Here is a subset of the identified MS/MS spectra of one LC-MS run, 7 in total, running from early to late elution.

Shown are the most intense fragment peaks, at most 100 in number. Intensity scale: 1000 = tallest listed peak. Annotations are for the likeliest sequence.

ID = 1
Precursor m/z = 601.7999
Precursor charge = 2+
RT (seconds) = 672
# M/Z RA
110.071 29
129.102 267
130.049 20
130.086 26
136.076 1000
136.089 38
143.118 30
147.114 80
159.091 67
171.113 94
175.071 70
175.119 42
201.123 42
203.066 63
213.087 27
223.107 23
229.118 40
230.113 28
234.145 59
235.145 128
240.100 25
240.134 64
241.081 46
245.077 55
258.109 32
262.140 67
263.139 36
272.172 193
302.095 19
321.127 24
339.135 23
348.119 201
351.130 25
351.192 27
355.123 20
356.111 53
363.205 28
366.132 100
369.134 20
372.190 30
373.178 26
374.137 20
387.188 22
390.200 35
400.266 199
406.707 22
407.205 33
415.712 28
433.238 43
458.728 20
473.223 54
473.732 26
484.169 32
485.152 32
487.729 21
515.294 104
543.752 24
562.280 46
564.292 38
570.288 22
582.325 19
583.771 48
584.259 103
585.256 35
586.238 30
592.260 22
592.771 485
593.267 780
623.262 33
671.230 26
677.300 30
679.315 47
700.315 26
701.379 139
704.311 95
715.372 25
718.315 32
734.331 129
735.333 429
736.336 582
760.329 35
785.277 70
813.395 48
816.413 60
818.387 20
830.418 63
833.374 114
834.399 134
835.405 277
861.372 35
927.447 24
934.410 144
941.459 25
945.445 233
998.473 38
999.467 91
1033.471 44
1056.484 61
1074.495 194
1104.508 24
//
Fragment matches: 147.114 [y1], 262.140 [y2], 390.200 [y3], 715.372 [y6], 816.413 [y7], 945.445 [y8], 473.223 [y8^2], 1074.495 [y9], 387.188 [b3], 700.315 [b6], 813.395 [b7], 407.205 [b7^2], 941.459 [b8], 1056.484 [b9], 129.102 [y1-H2O], 130.086 [y1-NH3], 372.190 [y3-H2O], 373.178 [y3-NH3], 582.325 [y5-H2O], 927.447 [y8-H2O], 240.134 [b2-H2O], 585.256 [b5-H2O], 586.238 [b5-NH3]
Sequence: KEETDPLQDK (confidence 0.90)
Theoretical neutral mass: 1201.5826 Da | Share of listed intensity explained: 17% | Neutral mass: 1201.585 Da

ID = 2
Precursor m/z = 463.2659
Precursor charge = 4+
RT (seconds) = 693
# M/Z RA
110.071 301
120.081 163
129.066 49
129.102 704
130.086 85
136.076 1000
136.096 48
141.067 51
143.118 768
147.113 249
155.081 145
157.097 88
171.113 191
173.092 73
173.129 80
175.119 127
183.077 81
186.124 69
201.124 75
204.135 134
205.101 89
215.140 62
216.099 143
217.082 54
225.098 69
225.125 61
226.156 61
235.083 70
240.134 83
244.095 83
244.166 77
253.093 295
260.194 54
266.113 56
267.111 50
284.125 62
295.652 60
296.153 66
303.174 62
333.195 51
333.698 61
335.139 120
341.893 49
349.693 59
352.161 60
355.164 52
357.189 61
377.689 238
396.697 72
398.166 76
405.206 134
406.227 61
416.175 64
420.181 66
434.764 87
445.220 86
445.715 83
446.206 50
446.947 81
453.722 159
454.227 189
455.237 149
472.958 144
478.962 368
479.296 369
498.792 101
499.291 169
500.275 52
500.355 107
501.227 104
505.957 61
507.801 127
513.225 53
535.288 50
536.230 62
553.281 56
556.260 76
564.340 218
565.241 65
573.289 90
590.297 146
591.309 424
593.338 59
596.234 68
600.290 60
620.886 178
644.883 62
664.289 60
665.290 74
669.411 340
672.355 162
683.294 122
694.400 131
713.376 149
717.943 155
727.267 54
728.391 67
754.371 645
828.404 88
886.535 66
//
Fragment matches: 147.113 [y1], 500.355 [y4], 886.535 [y7], 507.801 [y8^2], 564.340 [y9^2], 620.886 [y10^2], 669.411 [y11^2], 717.943 [y12^2], 478.962 [y12^3], 416.175 [b4], 513.225 [b5], 129.102 [y1-H2O], 130.086 [y1-NH3], 434.764 [y7-H2O^2], 498.792 [y8-H2O^2], 499.291 [y8-NH3^2], 183.077 [b2-H2O], 284.125 [b3-H2O], 398.166 [b4-H2O], 173.092 [a2], 479.296 [y12^3+i]
Sequence: EATNPPIIQEEKPKKK (confidence 0.99)
Theoretical neutral mass: 1849.0309 Da | Share of listed intensity explained: 28% | Neutral mass: 1849.034 Da
Apparently also in the isolation window: VDLVC[+57.0215]HGK [z=2] - 204.135 [y2], 501.227 [y4], 600.290 [y5], 713.376 [y6], 828.404 [y7]

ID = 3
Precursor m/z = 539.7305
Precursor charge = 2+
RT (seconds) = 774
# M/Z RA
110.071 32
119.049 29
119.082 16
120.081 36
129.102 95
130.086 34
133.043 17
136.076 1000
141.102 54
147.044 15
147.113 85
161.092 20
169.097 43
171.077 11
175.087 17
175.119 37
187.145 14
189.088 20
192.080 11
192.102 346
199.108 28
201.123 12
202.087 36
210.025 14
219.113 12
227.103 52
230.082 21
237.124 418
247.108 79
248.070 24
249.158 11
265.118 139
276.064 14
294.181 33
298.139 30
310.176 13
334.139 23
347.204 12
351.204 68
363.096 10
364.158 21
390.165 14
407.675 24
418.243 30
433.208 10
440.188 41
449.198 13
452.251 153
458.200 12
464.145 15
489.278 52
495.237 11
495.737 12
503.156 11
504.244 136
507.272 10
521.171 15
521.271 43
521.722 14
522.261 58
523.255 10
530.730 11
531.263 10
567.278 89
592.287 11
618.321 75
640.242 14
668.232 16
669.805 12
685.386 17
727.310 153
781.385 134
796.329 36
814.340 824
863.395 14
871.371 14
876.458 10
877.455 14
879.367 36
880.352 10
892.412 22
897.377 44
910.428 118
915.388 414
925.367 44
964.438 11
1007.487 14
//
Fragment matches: 147.113 [y1], 294.181 [y2], 351.204 [y3], 452.251 [y4], 567.278 [y5], 727.310 [y6], 364.158 [y6^2], 814.340 [y7], 407.675 [y7^2], 915.388 [y8], 458.200 [y8^2], 265.118 [b2], 129.102 [y1-H2O], 130.086 [y1-NH3], 796.329 [y7-H2O], 897.377 [y8-H2O], 247.108 [b2-H2O], 334.139 [b3-H2O], 237.124 [a2], 530.730 [p-H2O^2], 161.092 [internal TS-CO], 171.077 [internal TS-H2O], 189.088 [internal TS], 248.070 [internal SC[+57.0215]], 276.064 [internal C[+57.0215]D], 363.096 [internal SC[+57.0215]D], 464.145 [internal TSC[+57.0215]D], 120.081 [imm F], 133.043 [imm C(cam)], 136.076 [imm Y]
Sequence: YTSC[+57.0215]DTGFK (confidence 0.99)
Theoretical neutral mass: 1077.4437 Da | Share of listed intensity explained: 67% | Neutral mass: 1077.446 Da

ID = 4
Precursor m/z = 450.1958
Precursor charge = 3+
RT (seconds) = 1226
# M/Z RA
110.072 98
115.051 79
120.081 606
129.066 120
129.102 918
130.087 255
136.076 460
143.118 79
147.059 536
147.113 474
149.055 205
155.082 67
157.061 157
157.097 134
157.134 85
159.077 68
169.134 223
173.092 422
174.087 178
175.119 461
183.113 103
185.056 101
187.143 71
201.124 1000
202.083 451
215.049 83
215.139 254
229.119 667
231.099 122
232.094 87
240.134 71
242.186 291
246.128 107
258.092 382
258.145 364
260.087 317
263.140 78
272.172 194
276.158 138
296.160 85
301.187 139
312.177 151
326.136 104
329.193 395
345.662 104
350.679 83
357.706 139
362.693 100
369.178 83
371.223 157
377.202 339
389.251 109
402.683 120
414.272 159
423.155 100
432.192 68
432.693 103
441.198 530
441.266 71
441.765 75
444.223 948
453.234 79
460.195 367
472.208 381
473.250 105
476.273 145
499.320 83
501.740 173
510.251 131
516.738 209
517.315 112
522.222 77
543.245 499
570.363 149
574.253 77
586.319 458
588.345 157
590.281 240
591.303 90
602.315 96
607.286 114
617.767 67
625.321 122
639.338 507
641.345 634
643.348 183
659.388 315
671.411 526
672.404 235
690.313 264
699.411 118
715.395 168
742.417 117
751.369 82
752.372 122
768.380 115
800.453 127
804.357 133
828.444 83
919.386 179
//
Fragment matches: 175.119 [y1], 312.177 [y2], 472.208 [y3], 543.245 [y4], 690.313 [y5], 345.662 [y5^2], 804.357 [y6], 402.683 [y6^2], 919.386 [y7], 460.195 [y7^2], 516.738 [y8^2], 574.253 [y9^2], 617.767 [y10^2], 202.083 [b2], 185.056 [b2-NH3], 174.087 [a2], 110.072 [imm H], 120.081 [imm F]
Sequence: NSDLDNFAC[+57.0215]HR (confidence 0.99)
Theoretical neutral mass: 1347.5626 Da | Share of listed intensity explained: 20% | Neutral mass: 1347.566 Da

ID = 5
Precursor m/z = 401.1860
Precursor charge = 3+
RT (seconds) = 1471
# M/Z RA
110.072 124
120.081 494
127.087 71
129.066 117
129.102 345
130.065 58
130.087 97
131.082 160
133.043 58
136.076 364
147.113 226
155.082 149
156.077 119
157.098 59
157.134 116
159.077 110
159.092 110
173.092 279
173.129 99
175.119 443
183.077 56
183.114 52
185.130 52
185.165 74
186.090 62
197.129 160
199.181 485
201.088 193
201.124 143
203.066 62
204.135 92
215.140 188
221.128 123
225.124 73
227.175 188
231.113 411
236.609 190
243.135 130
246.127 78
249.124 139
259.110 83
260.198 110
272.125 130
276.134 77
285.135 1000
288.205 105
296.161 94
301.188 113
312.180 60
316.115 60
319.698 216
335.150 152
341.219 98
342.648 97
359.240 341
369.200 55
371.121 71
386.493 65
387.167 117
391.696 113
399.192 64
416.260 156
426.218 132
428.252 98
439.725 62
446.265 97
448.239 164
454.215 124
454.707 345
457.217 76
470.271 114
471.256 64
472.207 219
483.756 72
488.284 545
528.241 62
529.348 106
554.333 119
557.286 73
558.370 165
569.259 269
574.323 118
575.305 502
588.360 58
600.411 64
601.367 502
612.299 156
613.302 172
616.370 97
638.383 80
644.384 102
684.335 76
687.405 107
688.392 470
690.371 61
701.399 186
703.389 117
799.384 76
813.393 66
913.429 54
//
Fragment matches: 175.119 [y1], 335.150 [y2], 472.207 [y3], 236.609 [y3^2], 569.259 [y4], 285.135 [y4^2], 342.648 [y5^2], 399.192 [y6^2], 454.215 [y7-H2O^2], 454.707 [y7-NH3^2], 528.241 [y8-NH3^2], 259.110 [b2-H2O], 387.167 [b3-H2O], 249.124 [a2], 110.072 [imm H], 120.081 [imm F], 133.043 [imm C(cam)]
Sequence: EFQLDPHC[+57.0215]R (confidence 0.99)
Theoretical neutral mass: 1200.5346 Da | Share of listed intensity explained: 25% | Neutral mass: 1200.536 Da

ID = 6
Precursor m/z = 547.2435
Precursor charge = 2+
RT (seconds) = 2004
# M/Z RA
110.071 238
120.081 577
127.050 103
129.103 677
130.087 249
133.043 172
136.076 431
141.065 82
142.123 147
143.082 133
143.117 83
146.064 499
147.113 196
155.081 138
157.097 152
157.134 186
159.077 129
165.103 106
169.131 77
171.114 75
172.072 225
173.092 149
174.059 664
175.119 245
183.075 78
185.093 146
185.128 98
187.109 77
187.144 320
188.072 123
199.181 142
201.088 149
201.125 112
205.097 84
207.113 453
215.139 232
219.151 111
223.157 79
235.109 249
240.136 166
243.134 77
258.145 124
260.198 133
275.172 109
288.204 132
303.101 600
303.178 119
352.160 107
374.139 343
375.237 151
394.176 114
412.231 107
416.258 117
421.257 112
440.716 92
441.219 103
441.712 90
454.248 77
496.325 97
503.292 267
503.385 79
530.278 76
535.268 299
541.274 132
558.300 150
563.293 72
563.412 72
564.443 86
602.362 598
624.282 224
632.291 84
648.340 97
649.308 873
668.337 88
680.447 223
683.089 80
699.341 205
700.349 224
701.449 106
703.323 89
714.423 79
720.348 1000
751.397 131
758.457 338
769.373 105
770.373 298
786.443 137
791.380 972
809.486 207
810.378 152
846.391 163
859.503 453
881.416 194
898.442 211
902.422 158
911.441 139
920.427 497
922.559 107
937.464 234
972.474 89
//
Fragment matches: 175.119 [y1], 288.204 [y2], 375.237 [y3], 535.268 [y4], 649.308 [y5], 720.348 [y6], 791.380 [y7], 920.427 [y8], 174.059 [b1], 303.101 [b2], 374.139 [b3], 703.323 [y6-NH3], 352.160 [y6-NH3^2], 902.422 [y8-H2O], 146.064 [a1], 133.043 [imm C(cam)]
Sequence: [+42.0106]-MEAANC[+57.0215]SLR (confidence 0.99)
Theoretical neutral mass: 1092.4692 Da | Share of listed intensity explained: 32% | Neutral mass: 1092.472 Da
Apparently also in the isolation window: ITTTFGEHLNAVQASAEHQK [z=4] - 147.113 [y1], 215.139 [b2], 275.172 [y2], 412.231 [y3], 541.274 [y4], 699.341 [y6], 898.442 [y8]

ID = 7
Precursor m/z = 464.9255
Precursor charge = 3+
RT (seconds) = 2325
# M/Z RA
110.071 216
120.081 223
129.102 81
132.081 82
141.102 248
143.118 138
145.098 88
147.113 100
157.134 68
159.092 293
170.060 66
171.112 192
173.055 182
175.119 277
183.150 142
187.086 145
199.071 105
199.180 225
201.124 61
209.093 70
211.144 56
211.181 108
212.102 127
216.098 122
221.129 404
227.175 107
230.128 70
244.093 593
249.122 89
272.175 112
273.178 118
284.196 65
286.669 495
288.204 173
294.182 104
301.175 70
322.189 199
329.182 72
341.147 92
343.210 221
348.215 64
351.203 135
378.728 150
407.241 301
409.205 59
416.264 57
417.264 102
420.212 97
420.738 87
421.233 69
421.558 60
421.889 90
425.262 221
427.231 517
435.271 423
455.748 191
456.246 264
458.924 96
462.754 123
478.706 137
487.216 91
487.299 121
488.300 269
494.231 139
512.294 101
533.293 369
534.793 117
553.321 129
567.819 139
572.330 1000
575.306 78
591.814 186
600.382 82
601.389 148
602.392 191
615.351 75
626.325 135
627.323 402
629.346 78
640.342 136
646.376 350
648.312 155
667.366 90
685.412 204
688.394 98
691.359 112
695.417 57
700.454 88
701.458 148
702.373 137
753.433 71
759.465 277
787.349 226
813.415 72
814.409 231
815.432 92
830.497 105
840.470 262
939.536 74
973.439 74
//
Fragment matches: 175.119 [y1], 288.204 [y2], 425.262 [y3], 553.321 [y4], 753.433 [y6], 840.470 [y7], 420.738 [y7^2], 939.536 [y8], 534.793 [y9^2], 591.814 [y10^2], 427.231 [y11^3], 211.144 [b2], 183.150 [a2], 458.924 [p-H2O^3], 110.071 [imm H]
Sequence: LPNEVSSLQHLR (confidence 0.90)
Theoretical neutral mass: 1391.7521 Da | Share of listed intensity explained: 16% | Neutral mass: 1391.755 Da

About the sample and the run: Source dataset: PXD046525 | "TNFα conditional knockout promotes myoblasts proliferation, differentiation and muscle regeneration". The sample derives from Mus musculus. Nuclear/cytoplasmic protein kit extraction, sonication, acetone precipitation, trypsin digestion, DTT/IAA; nanoLC (EASY-nLC 1200, 25 cm C18, 90 min gradient) on Orbitrap Exploris 480 with FAIMS (-45/-65 V), DDA top-25 HCD. Sample conditions: material: primary myoblasts; genotype: floxed control (Tnf flox); time: 2 days differentiation; extract: cytoplasmic protein fraction. Proteolysis was carried out with trypsin. Instrument: Orbitrap Exploris 480 (fragmentation by HCD).